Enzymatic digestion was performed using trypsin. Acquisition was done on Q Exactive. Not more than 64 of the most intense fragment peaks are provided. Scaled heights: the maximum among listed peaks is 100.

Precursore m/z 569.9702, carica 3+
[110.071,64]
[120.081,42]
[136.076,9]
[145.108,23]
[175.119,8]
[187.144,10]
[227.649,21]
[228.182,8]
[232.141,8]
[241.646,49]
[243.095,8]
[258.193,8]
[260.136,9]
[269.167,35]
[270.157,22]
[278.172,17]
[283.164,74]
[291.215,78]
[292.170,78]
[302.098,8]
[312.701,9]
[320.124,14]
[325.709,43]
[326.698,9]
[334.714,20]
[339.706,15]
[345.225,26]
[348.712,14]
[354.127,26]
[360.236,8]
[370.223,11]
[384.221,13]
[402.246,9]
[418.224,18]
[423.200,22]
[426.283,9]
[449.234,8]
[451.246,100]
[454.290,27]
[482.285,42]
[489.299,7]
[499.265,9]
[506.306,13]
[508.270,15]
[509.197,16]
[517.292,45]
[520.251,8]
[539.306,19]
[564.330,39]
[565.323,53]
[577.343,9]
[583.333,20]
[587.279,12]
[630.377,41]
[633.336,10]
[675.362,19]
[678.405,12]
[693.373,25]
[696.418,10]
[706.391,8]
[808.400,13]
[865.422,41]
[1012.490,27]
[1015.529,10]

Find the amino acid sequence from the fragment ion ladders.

Charge 3+ and m/z 569.9702 put the neutral mass of the precursor at 1706.889 Da.

y ladder as read from the C-terminus, with water plus a proton (19.018) as the base:
y1 291.215: +272.197 = K(+144.10)
y2 451.246: +160.031 = C(+57.02)
y3 564.330: +113.084 = L/I
y4 693.373: +129.043 = E
y5 808.400: +115.027 = D
y6 865.422: +57.022 = G
y7 1012.490: +147.068 = F
Delta (MH+ - last y): 695.41 = an unread stretch

From the N-terminus, the b series, with one proton (1.007) as its origin:
b1 232.141: +231.134 = S with the terminal +144.10
b2 345.225: +113.084 = L/I
b3 482.285: +137.060 = H
b4 583.333: +101.048 = T
b5 696.418: +113.085 = L/I
b 1015.529: +319.111 = an unread stretch

Peptide matched to the spectrum: [iTRAQ4plex]-SLHTLFGDELC[Carbamidomethyl]K[iTRAQ4plex], computed mass 1706.891 Da. The steps do not tell L from I, so the letters chosen there are not shown by the ladders.

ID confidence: firm, 99%
Fragment ions: {"110.071": "immonium H", "120.081": "immonium F", "145.108": "cleaved tag", "232.141": "b1+", "241.646": "b3++", "283.164": "b4-H2O++", "291.215": "y1+", "292.170": "b4++", "302.098": "internal-GDE", "320.124": "internal-FGD", "339.706": "b5-H2O++", "345.225": "b2+", "348.712": "b5++", "451.246": "y2+", "454.290": "a3+", "482.285": "b3+", "499.265": "b8-H2O++", "508.270": "b8++", "564.330": "y3+", "565.323": "b4-H2O+", "583.333": "b4+", "675.362": "y4-H2O+", "678.405": "b5-H2O+", "693.373": "y4+", "696.418": "b5+", "808.400": "y5+", "865.422": "y6+", "1012.490": "y7+", "1015.529": "b8+"}